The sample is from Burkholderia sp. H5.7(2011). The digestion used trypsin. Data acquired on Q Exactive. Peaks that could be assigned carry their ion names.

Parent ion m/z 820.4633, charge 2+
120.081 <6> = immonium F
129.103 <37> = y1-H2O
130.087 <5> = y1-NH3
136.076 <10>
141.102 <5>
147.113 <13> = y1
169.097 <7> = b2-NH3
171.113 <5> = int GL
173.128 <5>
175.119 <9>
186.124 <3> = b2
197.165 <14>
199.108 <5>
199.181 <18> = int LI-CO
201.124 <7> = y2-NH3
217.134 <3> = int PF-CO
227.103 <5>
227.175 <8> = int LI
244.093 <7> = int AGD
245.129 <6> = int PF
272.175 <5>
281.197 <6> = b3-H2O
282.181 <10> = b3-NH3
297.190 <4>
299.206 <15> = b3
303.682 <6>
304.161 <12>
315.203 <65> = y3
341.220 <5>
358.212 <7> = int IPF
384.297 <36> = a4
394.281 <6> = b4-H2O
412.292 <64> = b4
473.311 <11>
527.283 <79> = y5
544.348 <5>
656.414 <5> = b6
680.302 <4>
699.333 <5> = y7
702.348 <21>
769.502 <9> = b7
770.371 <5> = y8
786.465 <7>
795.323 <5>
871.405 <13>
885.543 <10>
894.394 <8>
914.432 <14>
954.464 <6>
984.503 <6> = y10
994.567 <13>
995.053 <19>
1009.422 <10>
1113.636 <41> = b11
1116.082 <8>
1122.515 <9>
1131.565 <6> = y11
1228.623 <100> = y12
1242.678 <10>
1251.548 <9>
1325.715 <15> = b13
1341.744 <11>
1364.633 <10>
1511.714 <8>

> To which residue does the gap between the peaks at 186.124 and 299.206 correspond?
The separation is 113.082, consistent with leucine or isoleucine (L/I) at residue mass 113.084.

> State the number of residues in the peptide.
The peptide is 16 residues long.

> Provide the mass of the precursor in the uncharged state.
The calculation (m/z − 1.00728) × 2 returns 1638.912 Da.

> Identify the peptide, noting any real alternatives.
1. KGLIPFITAGDPDPAK (prob. 99%)

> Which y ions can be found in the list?
y1, y3, y5, y7, y8, y10, y11 and y12.

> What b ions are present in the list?
b2, b3, b4, b6, b7, b11 and b13.

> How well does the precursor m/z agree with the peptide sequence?
Since the calculated m/z is 820.4563, the error works out to +8.5 ppm.